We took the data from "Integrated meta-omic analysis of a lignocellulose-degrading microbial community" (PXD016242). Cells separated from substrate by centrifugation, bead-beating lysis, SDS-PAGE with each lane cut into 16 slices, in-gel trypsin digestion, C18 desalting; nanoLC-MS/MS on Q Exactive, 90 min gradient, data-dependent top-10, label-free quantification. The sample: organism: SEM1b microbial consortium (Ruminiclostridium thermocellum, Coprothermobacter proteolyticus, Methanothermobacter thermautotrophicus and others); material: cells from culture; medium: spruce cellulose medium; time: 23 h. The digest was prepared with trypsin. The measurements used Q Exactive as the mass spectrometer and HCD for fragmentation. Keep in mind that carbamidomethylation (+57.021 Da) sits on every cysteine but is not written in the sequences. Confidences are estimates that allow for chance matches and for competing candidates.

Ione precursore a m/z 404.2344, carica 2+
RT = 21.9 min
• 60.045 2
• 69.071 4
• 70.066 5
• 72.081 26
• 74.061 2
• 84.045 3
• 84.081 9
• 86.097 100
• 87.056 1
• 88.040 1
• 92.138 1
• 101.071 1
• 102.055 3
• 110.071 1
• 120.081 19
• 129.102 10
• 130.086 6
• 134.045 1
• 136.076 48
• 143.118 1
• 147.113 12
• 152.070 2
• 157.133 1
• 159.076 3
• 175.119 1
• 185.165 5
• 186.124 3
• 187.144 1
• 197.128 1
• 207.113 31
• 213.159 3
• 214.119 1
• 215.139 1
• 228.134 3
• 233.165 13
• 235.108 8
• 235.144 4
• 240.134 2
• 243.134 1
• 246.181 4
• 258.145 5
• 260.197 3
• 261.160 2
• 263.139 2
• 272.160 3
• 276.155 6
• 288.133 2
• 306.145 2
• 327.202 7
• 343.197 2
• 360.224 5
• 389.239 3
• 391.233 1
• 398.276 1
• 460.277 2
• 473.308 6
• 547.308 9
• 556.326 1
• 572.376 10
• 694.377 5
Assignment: IFSAIQ[+0.9840]K
ID confidence: fairly high
Intensity explained: 60%; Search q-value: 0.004; Protein: Uncharacterized protein (COPRO5265_1216, B5Y9S5); Species: Coprothermobacter proteolyticus; Precursor neutral mass: 806.454 Da
Labelled peaks:
• 60.045 2 (Imm-S)
• 69.071 4 (unknown)
• 70.066 5 (unknown)
• 72.081 26 (unknown)
• 74.061 2 (unknown)
• 84.045 3 (unknown)
• 84.081 9 (Imm-K-NH3)
• 86.097 100 (Imm-L/I)
• 87.056 1 (unknown)
• 88.040 1 (unknown)
• 92.138 1 (unknown)
• 101.071 1 (unknown)
• 102.055 3 (unknown)
• 110.071 1 (unknown)
• 120.081 19 (Imm-F)
• 129.102 10 (y1-H2O)
• 130.086 6 (y1-NH3)
• 134.045 1 (unknown)
• 136.076 48 (unknown)
• 143.118 1 (unknown)
• 147.113 12 (y1)
• 152.070 2 (unknown)
• 157.133 1 (unknown)
• 159.076 3 (internal SA)
• 175.119 1 (unknown)
• 185.165 5 (unknown)
• 186.124 3 (unknown)
• 187.144 1 (unknown)
• 197.128 1 (unknown)
• 207.113 31 (internal FS-CO)
• 213.159 3 (unknown)
• 214.119 1 (unknown)
• 215.139 1 (internal IQ[+0.9840]-CO)
• 228.134 3 (unknown)
• 233.165 13 (a2)
• 235.108 8 (internal FS)
• 235.144 4 (unknown)
• 240.134 2 (unknown)
• 243.134 1 (internal IQ[+0.9840])
• 246.181 4 (unknown)
• 258.145 5 (y2-H2O)
• 260.197 3 (unknown)
• 261.160 2 (b2)
• 263.139 2 (unknown)
• 272.160 3 (internal SAI)
• 276.155 6 (y2)
• 288.133 2 (internal FSA-H2O)
• 306.145 2 (internal FSA)
• 327.202 7 (unknown)
• 343.197 2 (unknown)
• 360.224 5 (unknown)
• 389.239 3 (y3)
• 391.233 1 (unknown)
• 398.276 1 (unknown)
• 460.277 2 (y4)
• 473.308 6 (unknown)
• 547.308 9 (y5)
• 556.326 1 (unknown)
• 572.376 10 (unknown)
• 694.377 5 (y6)